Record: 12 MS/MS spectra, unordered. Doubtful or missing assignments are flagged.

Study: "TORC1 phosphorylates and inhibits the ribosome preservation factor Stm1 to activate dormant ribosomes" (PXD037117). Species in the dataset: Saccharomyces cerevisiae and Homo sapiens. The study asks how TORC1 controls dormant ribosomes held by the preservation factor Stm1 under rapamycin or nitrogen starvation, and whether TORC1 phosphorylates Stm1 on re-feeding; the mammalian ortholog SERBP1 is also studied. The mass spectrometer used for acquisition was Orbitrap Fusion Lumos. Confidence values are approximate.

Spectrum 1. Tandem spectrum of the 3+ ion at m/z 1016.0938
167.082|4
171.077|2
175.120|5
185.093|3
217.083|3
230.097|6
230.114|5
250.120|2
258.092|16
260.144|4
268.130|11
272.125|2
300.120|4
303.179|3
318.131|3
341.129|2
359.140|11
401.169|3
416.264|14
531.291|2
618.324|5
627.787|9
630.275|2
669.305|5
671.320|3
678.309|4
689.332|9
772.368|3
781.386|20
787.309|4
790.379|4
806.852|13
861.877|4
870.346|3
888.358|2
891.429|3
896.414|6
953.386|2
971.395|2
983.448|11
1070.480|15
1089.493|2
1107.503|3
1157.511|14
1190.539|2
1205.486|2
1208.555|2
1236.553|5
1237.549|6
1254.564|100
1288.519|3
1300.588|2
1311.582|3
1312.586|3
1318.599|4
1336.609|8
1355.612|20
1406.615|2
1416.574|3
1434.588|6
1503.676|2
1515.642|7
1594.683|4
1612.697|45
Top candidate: MKS[+79.9663]SSSVTTSETQPC[+57.0215]TPSSSDYSDLQR
Assignment confidence: outside chance, 30%
Alternative assignments: MKSS[+79.9663]SSVTTSETQPC[+57.0215]TPSSSDYSDLQR - outside chance, 30%; MKSSS[+79.9663]SVTTSETQPC[+57.0215]TPSSSDYSDLQR - outside chance, 25%; MKSSSS[+79.9663]VTTSETQPC[+57.0215]TPSSSDYSDLQR - outside chance, 10%
Fragment annotation (best match): 1254.56 y11, 1612.70 y14, 1355.61 y12, 781.39 y6, 258.09 internal PC[+57.0215], 1070.48 y9, 1157.51 y10, 416.26 y3, 806.85 y14 2+, 359.14 internal PC[+57.0215]T, 983.45 y8, 627.79 y11 2+, 689.33 b7-H3PO4, 1336.61 b13-H3PO4, 1515.64 y13, 1434.59 b13, 230.10 internal PC[+57.0215]-CO, 1237.55 y11-NH3, 896.41 y7, 669.31 y12-H2O 2+, 1236.55 y11-H2O, 618.32 y5, 175.12 y1, 230.11 internal TQ, 300.12 internal TSE-H2O, 787.31 b7, 167.08 internal PS-H2O, 790.38 b8-H3PO4, 1594.68 y14-H2O, 678.31 y12 2+, 260.14 b2, 861.88 y15-H2O 2+, 891.43 b9-H3PO4, 870.35 b8-H2O, 318.13 internal TSE, 303.18 y2, 1288.52 b12-H2O, 217.08 internal SE, 1416.57 b13-H2O, 1107.50 b11-H3PO4, 185.09 internal PS, 1208.56 b12-H3PO4, 272.13 internal PSS, 531.29 y4, 341.13 internal PC[+57.0215]T-H2O, 971.40 b9-H2O, 1205.49 b11, 888.36 b8

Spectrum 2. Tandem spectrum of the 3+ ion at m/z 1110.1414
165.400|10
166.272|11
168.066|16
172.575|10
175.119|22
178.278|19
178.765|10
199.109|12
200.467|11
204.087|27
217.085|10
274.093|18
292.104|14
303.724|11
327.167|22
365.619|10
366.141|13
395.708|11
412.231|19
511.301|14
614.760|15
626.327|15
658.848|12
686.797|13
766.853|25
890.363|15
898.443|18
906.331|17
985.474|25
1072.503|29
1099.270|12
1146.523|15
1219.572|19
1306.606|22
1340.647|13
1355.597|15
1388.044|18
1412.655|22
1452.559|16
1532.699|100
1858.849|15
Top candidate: unassigned

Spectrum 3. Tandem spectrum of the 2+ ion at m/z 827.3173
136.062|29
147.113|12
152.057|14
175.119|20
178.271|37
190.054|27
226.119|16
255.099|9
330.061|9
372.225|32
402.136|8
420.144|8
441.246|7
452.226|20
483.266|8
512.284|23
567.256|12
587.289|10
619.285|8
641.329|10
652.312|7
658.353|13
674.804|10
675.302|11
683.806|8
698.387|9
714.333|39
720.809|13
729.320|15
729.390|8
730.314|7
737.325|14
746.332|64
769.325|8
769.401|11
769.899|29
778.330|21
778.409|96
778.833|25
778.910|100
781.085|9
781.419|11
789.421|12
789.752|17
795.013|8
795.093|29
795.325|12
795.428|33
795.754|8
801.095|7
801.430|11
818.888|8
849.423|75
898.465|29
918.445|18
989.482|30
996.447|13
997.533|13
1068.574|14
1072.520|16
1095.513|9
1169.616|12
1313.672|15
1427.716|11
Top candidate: [+42.0106]-M[+15.9949]ETM[+15.9949]AS[+79.9663]PGKDNYR
Assignment confidence: secure, 99%
Fragment annotation: 849.42 y7, 989.48 y9-H3PO4, 190.05 b1, 778.83 parent-H3PO4 2+ isotope, 778.33 parent-H3PO4 2+, 452.23 y3, 175.12 y1, 918.45 y8-H3PO4, 567.26 y4, 795.33 parent-CH4SO 2+, 675.30 internal PGKDNY, 255.10 b2-CH4SO, 683.81 y12-H3PO4 2+, 420.14 b3, 619.29 y11-H3PO4 2+, 402.14 b3-H2O

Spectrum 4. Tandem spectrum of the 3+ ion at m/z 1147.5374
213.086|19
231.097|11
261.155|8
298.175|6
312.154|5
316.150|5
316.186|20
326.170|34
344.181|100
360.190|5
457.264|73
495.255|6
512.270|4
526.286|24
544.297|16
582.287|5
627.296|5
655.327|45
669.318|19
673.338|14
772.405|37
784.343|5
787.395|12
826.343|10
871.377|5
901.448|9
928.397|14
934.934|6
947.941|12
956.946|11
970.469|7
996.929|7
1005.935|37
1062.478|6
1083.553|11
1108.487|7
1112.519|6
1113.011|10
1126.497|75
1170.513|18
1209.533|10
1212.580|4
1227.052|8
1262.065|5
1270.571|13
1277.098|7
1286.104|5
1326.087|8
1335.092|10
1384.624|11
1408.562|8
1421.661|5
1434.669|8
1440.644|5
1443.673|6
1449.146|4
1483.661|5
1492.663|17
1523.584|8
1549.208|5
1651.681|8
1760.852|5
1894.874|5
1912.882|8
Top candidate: [+42.0106]-STLLSEVESIDTLPYVKDTT[+79.9663]PTGSDSSSFNK
Assignment confidence: probable, 95%
Alternative assignments: [+42.0106]-STLLSEVESIDTLPYVKDT[+79.9663]TPTGSDSSSFNK - outside chance, 5%
Fragment annotation (best match): 344.18 b3, 1126.50 y11, 457.26 b4, 655.33 b6-H2O, 1005.94 y18 2+, 772.41 b7, 326.17 b3-H2O, 526.29 b5-H2O, 316.19 a3, 213.09 b2-H2O, 669.32 y6, 1170.51 y21 2+, 1492.66 y27 2+, 544.30 b5, 928.40 y9, 673.34 b6, 1270.57 y23 2+, 231.10 b2, 956.95 y18-H3PO4 2+, 1384.62 y25 2+, 1083.55 b10-H2O, 826.34 y15 2+, 1209.53 y12-H3PO4, 1335.09 y24 2+, 901.45 b8, 1408.56 y13, 1326.09 y24-H2O 2+, 1912.88 y18-H3PO4, 1651.68 y15, 1523.58 y14, 261.16 y2, 1227.05 y22 2+, 1108.49 y11-H2O, 1277.10 b23-NH3 2+, 996.93 y18-H2O 2+, 970.47 b9-H2O, 1062.48 y19 2+, 1443.67 y27-H3PO4 2+, 495.26 y4, 1286.10 y24-H3PO4 2+, 582.29 y5, 360.19 internal PYV, 784.34 y7, 871.38 y8, 1483.66 y27-H2O 2+, 1262.07 y23-NH3 2+, 1549.21 y28 2+, 316.15 internal SEV, 1440.64 y26-NH3 2+, 1449.15 y26 2+

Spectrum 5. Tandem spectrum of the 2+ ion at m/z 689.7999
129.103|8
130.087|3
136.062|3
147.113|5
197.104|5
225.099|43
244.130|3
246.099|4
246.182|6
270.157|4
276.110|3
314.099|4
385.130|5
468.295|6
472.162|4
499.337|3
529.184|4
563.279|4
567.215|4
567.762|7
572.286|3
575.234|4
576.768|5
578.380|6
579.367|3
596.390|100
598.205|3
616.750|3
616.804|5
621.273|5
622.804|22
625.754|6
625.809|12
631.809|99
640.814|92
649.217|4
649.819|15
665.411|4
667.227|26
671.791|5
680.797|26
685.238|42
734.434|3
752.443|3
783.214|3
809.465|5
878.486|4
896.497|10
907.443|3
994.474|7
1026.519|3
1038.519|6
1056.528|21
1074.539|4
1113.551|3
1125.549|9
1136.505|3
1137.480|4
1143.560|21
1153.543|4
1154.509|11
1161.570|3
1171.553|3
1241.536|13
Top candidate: HSC[+57.0215]SGSS[+79.9663]PPRVK
Assignment confidence: secure, 98%
Fragment annotation: 596.39 y5, 640.81 parent-H3PO4 2+, 225.10 b2, 685.24 b7-H3PO4, 680.80 parent-H2O 2+, 1056.53 y10-H3PO4, 1143.56 y11-H3PO4, 1241.54 y11, 1154.51 y10, 896.50 y9-H3PO4, 129.10 y1-H2O, 567.76 b11-H3PO4 2+, 994.47 y9, 246.18 y2, 147.11 y1, 197.10 a2, 809.47 y8-H3PO4, 621.27 y11 2+, 385.13 b3, 665.41 y6-H3PO4, 1137.48 y10-NH3, 472.16 b4, 529.18 b5, 567.22 b10 2+, 499.34 y4, 907.44 y8, 752.44 y7-H3PO4, 579.37 y5-NH3, 616.75 b11 2+, 598.21 b6-H2O, 572.29 y11-H3PO4 2+, 1136.51 y10-H2O, 783.21 b7, 130.09 y1-NH3

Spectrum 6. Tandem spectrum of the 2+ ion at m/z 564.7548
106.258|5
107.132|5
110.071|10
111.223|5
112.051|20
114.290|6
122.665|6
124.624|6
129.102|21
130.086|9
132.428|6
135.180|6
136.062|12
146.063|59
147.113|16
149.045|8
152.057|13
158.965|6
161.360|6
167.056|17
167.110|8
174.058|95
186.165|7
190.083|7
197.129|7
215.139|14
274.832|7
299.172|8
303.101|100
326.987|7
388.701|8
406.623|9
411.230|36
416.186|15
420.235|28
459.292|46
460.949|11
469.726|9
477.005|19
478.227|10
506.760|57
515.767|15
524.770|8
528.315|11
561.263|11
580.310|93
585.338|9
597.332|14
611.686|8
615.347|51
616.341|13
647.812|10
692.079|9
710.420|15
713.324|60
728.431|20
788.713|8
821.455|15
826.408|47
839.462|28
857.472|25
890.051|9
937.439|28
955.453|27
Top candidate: [+42.0106]-MELSS[+79.9663]PSKK
Assignment confidence: secure, 98%
Fragment annotation: 303.10 b2, 174.06 b1, 713.32 y6, 146.06 a1, 615.35 y6-H3PO4, 826.41 y7, 459.29 y4, 937.44 y8-H2O, 955.45 y8, 857.47 y8-H3PO4, 129.10 y1-H2O, 728.43 y7-H3PO4, 147.11 y1, 515.77 parent-H3PO4 2+, 416.19 b3, 616.34 y6-H3PO4 isotope, 528.32 y5-H3PO4, 478.23 y8 2+, 130.09 y1-NH3

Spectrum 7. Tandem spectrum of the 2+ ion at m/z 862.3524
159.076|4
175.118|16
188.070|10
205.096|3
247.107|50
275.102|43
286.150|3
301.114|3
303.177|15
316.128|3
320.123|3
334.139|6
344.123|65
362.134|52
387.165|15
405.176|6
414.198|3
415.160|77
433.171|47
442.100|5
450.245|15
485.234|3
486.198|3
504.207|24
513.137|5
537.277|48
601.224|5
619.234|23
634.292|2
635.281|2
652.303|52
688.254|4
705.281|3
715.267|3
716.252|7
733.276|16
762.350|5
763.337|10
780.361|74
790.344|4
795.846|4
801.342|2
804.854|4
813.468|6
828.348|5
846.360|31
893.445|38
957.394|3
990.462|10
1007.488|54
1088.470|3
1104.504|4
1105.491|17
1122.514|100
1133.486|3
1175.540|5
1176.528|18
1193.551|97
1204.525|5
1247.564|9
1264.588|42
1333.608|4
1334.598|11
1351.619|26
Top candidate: [+42.0106]-S[+79.9663]YSAADNLQDSFQR
Assignment confidence: secure, 98%
Fragment annotation: 1122.51 y9, 1193.55 y10, 780.36 y6, 1007.49 y8, 362.13 b3-H3PO4, 652.30 y5, 537.28 y4, 433.17 b4-H3PO4, 275.10 b2-H3PO4, 1264.59 y11, 893.45 y7, 846.36 b8-H3PO4, 1351.62 y12, 504.21 b5-H3PO4, 619.23 b6-H3PO4, 1176.53 y10-NH3, 1105.49 y9-NH3, 733.28 b7-H3PO4, 175.12 y1, 450.25 y3, 303.18 y2, 1334.60 y12-NH3, 763.34 y6-NH3, 990.46 y8-NH3, 1247.56 y11-NH3, 762.35 y6-H2O, 513.14 b4-H2O, 1175.54 y10-H2O, 442.10 b3-H2O, 1104.50 y9-H2O, 159.08 internal SA, 1333.61 y12-H2O, 414.20 internal ADNL, 301.11 internal ADN, 286.15 y2-NH3, 635.28 y5-NH3, 634.29 y5-H2O

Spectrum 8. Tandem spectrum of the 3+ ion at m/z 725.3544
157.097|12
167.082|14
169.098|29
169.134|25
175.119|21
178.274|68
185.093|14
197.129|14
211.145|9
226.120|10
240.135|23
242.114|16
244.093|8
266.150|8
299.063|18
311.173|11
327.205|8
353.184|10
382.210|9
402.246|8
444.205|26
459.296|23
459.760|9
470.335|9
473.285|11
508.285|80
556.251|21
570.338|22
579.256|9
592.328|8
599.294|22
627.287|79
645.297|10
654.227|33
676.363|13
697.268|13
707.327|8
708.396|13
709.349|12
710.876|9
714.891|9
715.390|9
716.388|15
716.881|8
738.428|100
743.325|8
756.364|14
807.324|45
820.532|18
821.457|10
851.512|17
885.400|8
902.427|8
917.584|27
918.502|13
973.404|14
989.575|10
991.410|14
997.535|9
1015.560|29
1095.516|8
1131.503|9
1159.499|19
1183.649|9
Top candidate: unidentified

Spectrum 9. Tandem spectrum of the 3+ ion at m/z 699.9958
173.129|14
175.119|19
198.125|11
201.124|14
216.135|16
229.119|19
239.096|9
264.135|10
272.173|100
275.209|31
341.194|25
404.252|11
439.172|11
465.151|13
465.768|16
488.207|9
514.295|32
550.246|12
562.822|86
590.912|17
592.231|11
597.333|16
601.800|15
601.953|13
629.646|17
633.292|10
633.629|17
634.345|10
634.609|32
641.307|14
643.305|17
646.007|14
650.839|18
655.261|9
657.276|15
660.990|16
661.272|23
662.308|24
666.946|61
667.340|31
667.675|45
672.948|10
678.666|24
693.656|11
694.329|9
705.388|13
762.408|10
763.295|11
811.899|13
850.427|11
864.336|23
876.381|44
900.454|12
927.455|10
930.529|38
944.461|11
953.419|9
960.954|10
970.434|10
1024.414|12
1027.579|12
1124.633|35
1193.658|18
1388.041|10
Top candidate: LSM[+15.9949]EDSKS[+79.9663]PPPKATEEKK
Assignment confidence: probable, 95%
Fragment annotation: 562.82 y10 2+, 667.68 parent-H3PO4 3+ isotope, 876.38 b8-H3PO4, 930.53 y8, 1124.63 y10, 514.30 y9 2+, 667.34 parent-H3PO4 3+, 275.21 y2, 678.67 parent-CH4SO 3+, 662.31 y17 3+, 1193.66 y11-H3PO4, 633.63 y16 3+ isotope, 597.33 y11-H3PO4 2+, 465.77 y8 2+, 173.13 a2, 201.12 b2, 900.45 y16-H3PO4 2+, 1027.58 y9, 404.25 y3, 592.23 b5, 634.35 y5, 927.46 b17-H3PO4 2+, 633.29 y16 3+, 762.41 y14-H3PO4 2+, 694.33 parent-NH3 3+

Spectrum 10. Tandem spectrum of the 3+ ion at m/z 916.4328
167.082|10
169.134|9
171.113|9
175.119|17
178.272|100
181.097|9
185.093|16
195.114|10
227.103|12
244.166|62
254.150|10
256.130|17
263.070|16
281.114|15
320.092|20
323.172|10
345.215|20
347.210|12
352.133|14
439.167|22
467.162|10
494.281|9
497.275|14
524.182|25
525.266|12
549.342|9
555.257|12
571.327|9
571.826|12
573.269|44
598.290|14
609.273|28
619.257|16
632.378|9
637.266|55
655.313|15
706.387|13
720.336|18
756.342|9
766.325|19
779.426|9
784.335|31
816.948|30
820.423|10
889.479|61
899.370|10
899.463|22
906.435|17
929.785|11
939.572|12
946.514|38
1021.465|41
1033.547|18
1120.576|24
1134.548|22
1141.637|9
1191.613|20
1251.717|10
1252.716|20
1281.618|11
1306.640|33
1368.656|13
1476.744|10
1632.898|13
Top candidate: unassigned

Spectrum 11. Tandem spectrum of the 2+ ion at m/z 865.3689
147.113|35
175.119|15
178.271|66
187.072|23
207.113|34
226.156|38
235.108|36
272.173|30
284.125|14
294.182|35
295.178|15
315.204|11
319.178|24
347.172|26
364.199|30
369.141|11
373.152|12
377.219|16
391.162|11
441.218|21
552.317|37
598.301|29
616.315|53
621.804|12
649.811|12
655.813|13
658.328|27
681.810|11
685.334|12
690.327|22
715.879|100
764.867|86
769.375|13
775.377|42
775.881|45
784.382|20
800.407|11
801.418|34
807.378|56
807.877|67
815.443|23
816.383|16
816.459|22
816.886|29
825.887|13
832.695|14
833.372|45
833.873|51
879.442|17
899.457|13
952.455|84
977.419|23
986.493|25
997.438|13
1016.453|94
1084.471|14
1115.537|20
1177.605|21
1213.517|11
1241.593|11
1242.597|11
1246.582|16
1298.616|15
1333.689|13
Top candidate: unassigned

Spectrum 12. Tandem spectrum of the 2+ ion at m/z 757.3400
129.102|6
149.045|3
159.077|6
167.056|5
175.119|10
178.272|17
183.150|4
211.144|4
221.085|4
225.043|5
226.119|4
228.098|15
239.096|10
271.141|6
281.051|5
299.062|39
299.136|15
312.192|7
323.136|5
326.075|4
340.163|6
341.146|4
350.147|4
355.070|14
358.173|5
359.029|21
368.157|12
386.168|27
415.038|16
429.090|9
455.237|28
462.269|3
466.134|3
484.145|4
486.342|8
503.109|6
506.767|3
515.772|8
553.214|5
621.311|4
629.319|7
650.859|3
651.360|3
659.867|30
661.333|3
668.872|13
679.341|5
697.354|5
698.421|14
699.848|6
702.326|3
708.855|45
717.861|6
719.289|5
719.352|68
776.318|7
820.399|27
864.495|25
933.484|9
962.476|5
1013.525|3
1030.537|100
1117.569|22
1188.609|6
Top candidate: SAS[+79.9663]ASPLTPC[+57.0215]SVTR
Assignment confidence: probable, 95%
Fragment annotation: 1030.54 y9, 719.35 y6, 386.17 b5-H3PO4, 820.40 y7, 1117.57 y10, 228.10 b3-H3PO4, 299.14 b4-H3PO4, 175.12 y1, 933.48 y8, 515.77 y9 2+, 312.19 internal PLT, 629.32 y12-H3PO4 2+, 159.08 b2, 1188.61 y11, 697.35 b8-H3PO4, 211.14 internal PL, 183.15 internal PL-CO, 326.08 b3, 484.15 b5, 466.13 b5-H2O, 506.77 y9-H2O 2+, 462.27 y4, 702.33 y6-NH3